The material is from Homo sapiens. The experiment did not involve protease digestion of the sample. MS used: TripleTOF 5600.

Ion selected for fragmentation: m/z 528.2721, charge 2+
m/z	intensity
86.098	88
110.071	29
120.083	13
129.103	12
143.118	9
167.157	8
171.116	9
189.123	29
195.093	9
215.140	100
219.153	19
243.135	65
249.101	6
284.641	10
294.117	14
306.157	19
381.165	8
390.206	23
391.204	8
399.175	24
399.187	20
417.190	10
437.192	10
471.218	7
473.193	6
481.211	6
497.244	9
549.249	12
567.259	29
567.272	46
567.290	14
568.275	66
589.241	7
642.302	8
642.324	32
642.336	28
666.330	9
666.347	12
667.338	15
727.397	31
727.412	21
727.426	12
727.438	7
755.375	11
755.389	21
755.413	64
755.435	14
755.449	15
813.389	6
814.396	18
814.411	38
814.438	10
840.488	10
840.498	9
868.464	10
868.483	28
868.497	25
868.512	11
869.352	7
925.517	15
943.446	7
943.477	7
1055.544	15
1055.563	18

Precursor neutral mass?
Subtract 1.00728 from the m/z and multiply the result by 2: 1054.530 Da.

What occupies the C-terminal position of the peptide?
That is tryptophan (W).

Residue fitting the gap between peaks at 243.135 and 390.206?
The residue matching the gap of 147.071 is phenylalanine (F), residue mass 147.068.

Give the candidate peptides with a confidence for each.
* LEFVPAHGW (confidence 95%)

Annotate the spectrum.
86.098 = immonium L/I; 110.071 = immonium H; 120.083 = immonium F; 215.140 = a2; 243.135 = b2; 306.157 = internal PAH; 381.165 = y3-H2O; 390.206 = b3; 399.175 = y3; 567.272 = y5; 666.330 = y6; 813.389 = y7

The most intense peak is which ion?
The peak at m/z 215.140 belongs to a2, i.e. the first 2 residues (LE), charge 1+, minus CO.

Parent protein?
Ubiquinone biosynthesis protein COQ9, mitochondrial (COQ9, O75208), residues 108 to 116.

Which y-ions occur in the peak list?
y3, y5, y6 and y7.

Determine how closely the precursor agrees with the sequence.
A theoretical m/z of 528.2691 puts the error at +5.7 ppm.